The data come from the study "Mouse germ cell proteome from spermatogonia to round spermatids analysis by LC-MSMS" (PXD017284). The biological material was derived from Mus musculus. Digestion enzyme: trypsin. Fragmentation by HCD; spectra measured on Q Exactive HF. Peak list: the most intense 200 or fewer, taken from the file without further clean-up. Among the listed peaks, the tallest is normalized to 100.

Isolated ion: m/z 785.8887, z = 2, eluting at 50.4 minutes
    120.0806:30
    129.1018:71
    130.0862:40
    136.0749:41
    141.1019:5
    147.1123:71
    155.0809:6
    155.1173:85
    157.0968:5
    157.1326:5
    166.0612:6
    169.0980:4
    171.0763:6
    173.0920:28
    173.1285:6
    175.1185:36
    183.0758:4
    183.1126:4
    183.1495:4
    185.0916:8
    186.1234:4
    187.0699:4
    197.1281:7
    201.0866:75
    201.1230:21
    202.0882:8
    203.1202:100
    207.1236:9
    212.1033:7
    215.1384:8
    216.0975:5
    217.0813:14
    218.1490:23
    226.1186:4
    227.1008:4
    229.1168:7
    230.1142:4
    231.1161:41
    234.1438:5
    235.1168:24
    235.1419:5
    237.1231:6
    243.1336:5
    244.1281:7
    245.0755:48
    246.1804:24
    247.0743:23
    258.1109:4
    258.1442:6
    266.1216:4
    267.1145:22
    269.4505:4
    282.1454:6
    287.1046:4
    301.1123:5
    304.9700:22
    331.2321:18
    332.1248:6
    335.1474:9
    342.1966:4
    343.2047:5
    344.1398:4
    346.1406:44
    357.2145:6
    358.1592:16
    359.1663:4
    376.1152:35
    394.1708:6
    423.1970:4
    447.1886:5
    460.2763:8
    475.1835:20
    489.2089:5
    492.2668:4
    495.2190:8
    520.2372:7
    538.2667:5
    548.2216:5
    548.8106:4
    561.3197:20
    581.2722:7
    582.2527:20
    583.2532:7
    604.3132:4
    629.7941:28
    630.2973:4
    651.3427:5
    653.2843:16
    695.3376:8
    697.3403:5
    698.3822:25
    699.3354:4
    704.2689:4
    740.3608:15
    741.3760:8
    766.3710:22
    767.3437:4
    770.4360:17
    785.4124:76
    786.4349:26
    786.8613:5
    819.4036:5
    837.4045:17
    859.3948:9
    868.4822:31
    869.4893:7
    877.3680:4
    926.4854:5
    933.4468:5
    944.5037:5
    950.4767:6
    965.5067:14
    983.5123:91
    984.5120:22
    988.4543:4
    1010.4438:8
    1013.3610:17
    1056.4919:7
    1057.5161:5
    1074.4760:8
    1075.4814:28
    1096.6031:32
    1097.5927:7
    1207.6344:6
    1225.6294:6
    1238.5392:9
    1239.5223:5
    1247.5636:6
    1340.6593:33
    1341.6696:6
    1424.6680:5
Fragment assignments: 129.1018 is y1-H2O | 130.0862 is y1-NH3 | 147.1123 is y1 | 201.1230 is y2-NH3 | 203.1202 is a2 | 218.1490 is y2 | 231.1161 is b2 | 331.2321 is y3 | 346.1406 is b3 | 358.1592 is DEL internal | 359.1663 is DEL internal iso1 | 376.1152 is MDE internal | 423.1970 is N[Deamidated]GLH internal | 447.1886 is a4 | 460.2763 is y4 | 475.1835 is b4 | 492.2668 is y9++ | 548.8106 is y10++ | 561.3197 is y5 | 604.3132 is y11-H2O++ | 698.3822 is y6 | 868.4822 is y8 | 869.4893 is y8 iso1 | 965.5067 is y9-H2O | 983.5123 is y9 | 984.5120 is y9 iso1 | 1010.4438 is b9 | 1096.6031 is y10 | 1207.6344 is y11-H2O | 1225.6294 is y11 | 1340.6593 is y12 | 1341.6696 is y12 iso1 | 1424.6680 is b13
Suggested sequence: VMDELN[Deamidated]GLHTELAK
Certainty: firm
Mods: deamidation on N6
Theoretical neutral mass: 1569.7709 Da
Share of listed intensity explained: 42%
Backbone bonds with an ion: 11 of 13
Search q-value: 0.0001
Protein: DCC-interacting protein 13-beta (Appl2, Q8K3G9)
Residues: 92-105
Measured neutral mass: 1569.763 Da